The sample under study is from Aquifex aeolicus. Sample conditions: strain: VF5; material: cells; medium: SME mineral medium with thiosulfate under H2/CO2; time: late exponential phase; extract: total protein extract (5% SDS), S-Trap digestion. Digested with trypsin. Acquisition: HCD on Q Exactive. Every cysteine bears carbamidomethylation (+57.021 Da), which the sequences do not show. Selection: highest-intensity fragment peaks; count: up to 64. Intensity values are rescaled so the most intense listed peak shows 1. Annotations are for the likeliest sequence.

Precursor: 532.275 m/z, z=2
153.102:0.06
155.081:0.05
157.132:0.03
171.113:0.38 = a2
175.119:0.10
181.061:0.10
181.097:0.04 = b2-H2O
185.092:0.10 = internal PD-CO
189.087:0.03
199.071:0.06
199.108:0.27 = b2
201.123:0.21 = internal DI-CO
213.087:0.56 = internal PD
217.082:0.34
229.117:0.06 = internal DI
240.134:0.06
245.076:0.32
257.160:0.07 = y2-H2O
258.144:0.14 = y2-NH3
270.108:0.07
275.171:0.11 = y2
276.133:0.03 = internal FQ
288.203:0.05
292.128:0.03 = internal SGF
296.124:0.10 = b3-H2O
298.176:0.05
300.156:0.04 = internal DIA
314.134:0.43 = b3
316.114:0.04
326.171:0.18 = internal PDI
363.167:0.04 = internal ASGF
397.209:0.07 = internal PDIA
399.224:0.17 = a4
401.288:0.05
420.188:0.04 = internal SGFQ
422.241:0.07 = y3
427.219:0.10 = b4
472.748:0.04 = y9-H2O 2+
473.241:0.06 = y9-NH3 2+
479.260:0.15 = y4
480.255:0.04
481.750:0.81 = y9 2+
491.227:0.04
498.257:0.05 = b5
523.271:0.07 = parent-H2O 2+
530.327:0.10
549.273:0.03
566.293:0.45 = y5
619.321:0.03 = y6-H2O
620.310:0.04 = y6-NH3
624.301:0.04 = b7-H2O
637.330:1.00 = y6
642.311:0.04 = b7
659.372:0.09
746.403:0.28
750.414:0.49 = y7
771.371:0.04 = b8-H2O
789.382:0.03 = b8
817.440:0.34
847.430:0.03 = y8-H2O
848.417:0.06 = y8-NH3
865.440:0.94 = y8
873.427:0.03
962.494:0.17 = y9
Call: TPDIASGFQK, probability 0.99
Modifications: none | Calculated monoisotopic mass: 1062.5346 Da | Protein's organism: Aquifex aeolicus | Specificity: one end was not made by the enzyme | Residues the ladder does not order: Q9-K10